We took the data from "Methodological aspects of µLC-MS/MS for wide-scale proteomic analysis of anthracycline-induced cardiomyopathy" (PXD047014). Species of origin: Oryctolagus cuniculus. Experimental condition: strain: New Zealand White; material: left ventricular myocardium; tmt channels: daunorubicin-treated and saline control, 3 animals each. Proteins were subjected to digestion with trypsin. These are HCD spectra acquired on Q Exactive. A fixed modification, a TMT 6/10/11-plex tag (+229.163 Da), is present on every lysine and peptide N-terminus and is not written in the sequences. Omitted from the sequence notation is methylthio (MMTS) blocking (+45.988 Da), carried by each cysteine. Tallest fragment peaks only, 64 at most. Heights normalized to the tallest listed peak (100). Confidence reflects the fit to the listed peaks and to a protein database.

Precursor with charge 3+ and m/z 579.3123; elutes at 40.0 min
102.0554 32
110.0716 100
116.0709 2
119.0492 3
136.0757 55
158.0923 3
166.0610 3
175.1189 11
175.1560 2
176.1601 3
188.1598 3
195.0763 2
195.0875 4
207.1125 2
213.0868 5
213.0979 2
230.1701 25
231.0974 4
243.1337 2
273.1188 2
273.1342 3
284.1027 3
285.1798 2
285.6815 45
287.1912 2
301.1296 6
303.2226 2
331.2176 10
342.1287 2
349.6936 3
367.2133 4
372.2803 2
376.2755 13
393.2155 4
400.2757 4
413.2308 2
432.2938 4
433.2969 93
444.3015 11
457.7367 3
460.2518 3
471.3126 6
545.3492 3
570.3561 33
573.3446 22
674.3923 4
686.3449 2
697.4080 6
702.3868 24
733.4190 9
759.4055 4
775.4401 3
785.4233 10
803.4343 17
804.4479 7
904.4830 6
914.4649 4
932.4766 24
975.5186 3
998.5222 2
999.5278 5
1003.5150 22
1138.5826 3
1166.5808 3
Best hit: TLEETEAYHGK (confident)
Formula: C71[13C]8H124N16[15N]2O25; Theoretical neutral mass: 1734.9194 Da; Matched intensity: 86%; Bonds covered: 10 of 10; From protein: Myomesin-1 (MYOM1, A0A5F9DAG5); Position in protein: 280-290; Taxon: Oryctolagus cuniculus; Measured neutral mass: 1734.915 Da
Fragment annotation: 376.2755 y1; 433.2969 y2; 570.3561 y3; 285.6815 y3++; 733.4190 y4; 367.2133 y4++; 331.2176 b1; 444.3015 b2; 573.3446 b3; 702.3868 b4; 803.4343 b5; 932.4766 b6; 1003.5150 b7; 1166.5808 b8; 785.4233 b5-H2O; 914.4649 b6-H2O; 303.2226 a1; 545.3492 a3; 674.3923 a4; 775.4401 a5; 904.4830 a6; 975.5186 a7; 1138.5826 a8; 195.0875 internal-HG; 213.0868 internal-ET-H2O; 231.0974 internal-ET; 243.1337 internal-LE; 273.1342 internal-YH-CO; 301.1296 internal-YH; 102.0554 immonium E; 110.0716 immonium H; 136.0757 immonium Y; 230.1701 whole tag